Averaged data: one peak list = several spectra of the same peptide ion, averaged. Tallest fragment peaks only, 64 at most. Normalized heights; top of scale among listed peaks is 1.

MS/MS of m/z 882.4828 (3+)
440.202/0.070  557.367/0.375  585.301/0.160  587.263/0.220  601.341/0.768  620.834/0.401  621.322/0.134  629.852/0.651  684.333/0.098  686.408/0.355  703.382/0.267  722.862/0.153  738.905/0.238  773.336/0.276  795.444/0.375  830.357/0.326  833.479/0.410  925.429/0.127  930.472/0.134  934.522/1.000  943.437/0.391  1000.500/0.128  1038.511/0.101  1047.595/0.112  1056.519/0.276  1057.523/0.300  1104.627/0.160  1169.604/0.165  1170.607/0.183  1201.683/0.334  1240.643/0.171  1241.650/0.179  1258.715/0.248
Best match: GAISEEWGLILAFGPGITFEGLLVR - 99%
PTMs: none | Bonds covered: 15 of 24 | Residues whose order the peaks leave open: G1-E6, G21-R25
Assignments: 557.37 -> y5 | 686.41 -> y6 | 833.48 -> y7 | 934.52 -> y8 | 1047.60 -> y9 | 1104.63 -> y10 | 1201.68 -> y11 | 601.34 -> y11^2 | 1258.72 -> y12 | 629.85 -> y12^2 | 703.38 -> y13^2 | 738.91 -> y14^2 | 795.44 -> y15^2 | 587.26 -> b6 | 773.34 -> b7 | 830.36 -> b8 | 943.44 -> b9 | 1056.52 -> b10 | 1169.60 -> b11 | 1240.64 -> b12 | 440.20 -> b5-18 | 925.43 -> b9-18 | 1038.51 -> b10-18 | 1057.52 -> b10 M+1 | 1170.61 -> b11 M+1 | 1241.65 -> b12 M+1

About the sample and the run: Organism: Zea mays. Fragmentation technique: CID.